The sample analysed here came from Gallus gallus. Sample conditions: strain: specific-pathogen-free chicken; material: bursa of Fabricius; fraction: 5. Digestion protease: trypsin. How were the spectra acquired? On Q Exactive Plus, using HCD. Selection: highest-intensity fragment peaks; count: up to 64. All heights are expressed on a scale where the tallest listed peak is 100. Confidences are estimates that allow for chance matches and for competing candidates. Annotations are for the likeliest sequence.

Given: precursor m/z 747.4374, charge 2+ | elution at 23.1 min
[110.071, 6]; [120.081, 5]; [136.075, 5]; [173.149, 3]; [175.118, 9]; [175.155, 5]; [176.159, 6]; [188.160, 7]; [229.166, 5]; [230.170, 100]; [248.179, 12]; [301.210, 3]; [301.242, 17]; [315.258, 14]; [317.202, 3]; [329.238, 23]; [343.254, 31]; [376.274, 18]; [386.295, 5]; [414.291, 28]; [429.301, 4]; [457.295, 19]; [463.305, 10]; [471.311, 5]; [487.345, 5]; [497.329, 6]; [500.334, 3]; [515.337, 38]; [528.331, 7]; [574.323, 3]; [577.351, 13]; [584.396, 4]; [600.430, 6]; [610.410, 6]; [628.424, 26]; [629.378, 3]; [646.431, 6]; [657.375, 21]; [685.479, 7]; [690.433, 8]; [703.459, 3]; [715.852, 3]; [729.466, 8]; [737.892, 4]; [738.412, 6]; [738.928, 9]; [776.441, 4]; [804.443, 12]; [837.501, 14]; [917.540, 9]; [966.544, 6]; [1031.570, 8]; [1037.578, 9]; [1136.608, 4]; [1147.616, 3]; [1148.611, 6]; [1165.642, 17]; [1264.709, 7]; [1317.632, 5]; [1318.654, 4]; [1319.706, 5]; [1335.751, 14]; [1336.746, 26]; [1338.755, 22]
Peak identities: 376.274 (y1 +K(+229.16)), 463.305 (y2 +S), 577.351 (y3 +N), 690.433 (y4 +L), 837.501 (y5 +F), 966.544 (y6 +E), 1037.578 (y7 +A), 1165.642 (y8 +Q), 329.238 (b1 +(+229.16)-V), 457.295 (b2 +Q), 528.331 (b3 +A), 657.375 (b4 +E), 804.443 (b5 +F), 1031.570 (b7 +LN), 1147.616 (y8-H2O), 1148.611 (y8-NH3), 574.323 (y8-H2O++), 301.242 (a1), 429.301 (a2), 500.334 (a3), 629.378 (a4), 738.928 (precursor-NH3++), 120.081 (immonium F), 230.170 (intact tag)
Putative IDs:
- (+229.16)-VQAEFLNSK(+229.16) - 0.99
Share of listed intensity explained: 48% | Cleavages seen: 8 of 8 | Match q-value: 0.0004 | Measured neutral mass: 1492.860 Da